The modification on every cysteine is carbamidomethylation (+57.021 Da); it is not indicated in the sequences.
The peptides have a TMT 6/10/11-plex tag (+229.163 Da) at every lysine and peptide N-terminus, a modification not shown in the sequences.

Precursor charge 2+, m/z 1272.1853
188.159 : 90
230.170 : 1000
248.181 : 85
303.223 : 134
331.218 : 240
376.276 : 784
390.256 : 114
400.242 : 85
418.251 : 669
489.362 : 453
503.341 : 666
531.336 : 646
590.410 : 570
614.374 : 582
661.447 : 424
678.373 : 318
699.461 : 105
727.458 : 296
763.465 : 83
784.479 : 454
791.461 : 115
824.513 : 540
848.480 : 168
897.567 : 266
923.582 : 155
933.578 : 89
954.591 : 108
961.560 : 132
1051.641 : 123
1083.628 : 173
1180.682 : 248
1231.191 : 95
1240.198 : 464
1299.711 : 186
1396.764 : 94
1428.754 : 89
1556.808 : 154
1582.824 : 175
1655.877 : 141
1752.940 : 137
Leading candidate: TSIM(+15.99)LGLGETDEQVYATLK (secure)
Theoretical neutral mass: 2542.3606 Da
Mass error: -1.8 ppm
Share of listed intensity explained: 96%
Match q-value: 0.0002
Source protein: Lipoyl synthase, mitochondrial (Lias, Q99M04)
Observed mass: 2542.356 Da
What each peak is: whole tag 230.170, a1+ 303.223, b1+ 331.218, y1+ 376.276, a2+ 390.256, b2-H2O+ 400.242, b2+ 418.251, y2+ 489.362, a3+ 503.341, b3+ 531.336, y3+ 590.410, b4-CH4SO+ 614.374, y4+ 661.447, b4+ 678.373, b5-CH4SO+ 727.458, a5+ 763.465, b6-CH4SO+ 784.479, b5+ 791.461, y5+ 824.513, b6+ 848.480, b7-CH4SO+ 897.567, y6+ 923.582, b8-CH4SO+ 954.591, b7+ 961.560, y7+ 1051.641, b9-CH4SO+ 1083.628, y8+ 1180.682, p-CH4SO++ 1240.198, b11-CH4SO+ 1299.711, y10+ 1396.764, b12-CH4SO+ 1428.754, b13-CH4SO+ 1556.808, y12+ 1582.824, b14-CH4SO+ 1655.877, y14+ 1752.940

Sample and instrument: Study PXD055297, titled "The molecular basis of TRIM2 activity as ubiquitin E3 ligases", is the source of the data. Species in the dataset: Homo sapiens and Mus musculus. Conditions of this sample: method: TMT isobaric labelling, high pH reversed-phase fractionation, nanoLC-MS/MS DDA; fraction: fraction 3. Cleaved with trypsin. Frag. method: HCD.